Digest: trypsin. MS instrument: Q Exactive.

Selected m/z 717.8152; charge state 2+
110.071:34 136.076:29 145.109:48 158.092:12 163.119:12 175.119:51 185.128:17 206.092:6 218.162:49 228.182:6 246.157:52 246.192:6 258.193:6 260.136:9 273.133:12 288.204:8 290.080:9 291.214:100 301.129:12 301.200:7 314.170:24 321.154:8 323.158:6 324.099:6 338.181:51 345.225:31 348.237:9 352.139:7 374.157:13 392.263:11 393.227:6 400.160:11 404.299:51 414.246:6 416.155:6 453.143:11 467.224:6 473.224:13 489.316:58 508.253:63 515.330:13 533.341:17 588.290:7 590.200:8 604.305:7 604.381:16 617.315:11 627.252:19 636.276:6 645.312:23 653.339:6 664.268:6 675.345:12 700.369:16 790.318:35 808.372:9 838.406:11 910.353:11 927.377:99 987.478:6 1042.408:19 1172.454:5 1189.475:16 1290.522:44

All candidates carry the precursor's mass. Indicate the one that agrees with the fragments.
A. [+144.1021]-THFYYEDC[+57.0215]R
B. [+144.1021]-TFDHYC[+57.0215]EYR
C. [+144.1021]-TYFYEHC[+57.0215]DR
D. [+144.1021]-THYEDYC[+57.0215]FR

[+144.1021]-TFDHYC[+57.0215]EYR, labeled B.

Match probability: 0.99
Fragment matches:
110.071	imm. H
136.076	imm. Y
145.109	tag ion
158.092	y1-NH3
175.119	y1
218.162	a1
246.157	b1
273.133	internal HY-CO
290.080	internal C[+57.0215]E
301.129	internal HY
321.154	y2-NH3
323.158	b4^2
324.099	internal YC[+57.0215]
338.181	y2
393.227	b2
400.160	internal FDH
416.155	internal DHY
453.143	internal YC[+57.0215]E
467.224	y3
508.253	b3
590.200	internal HYC[+57.0215]E
617.315	a4
627.252	y4
645.312	b4
790.318	y5
808.372	b5
910.353	y6-NH3
927.377	y6
1042.408	y7
1172.454	y8-NH3
1189.475	y8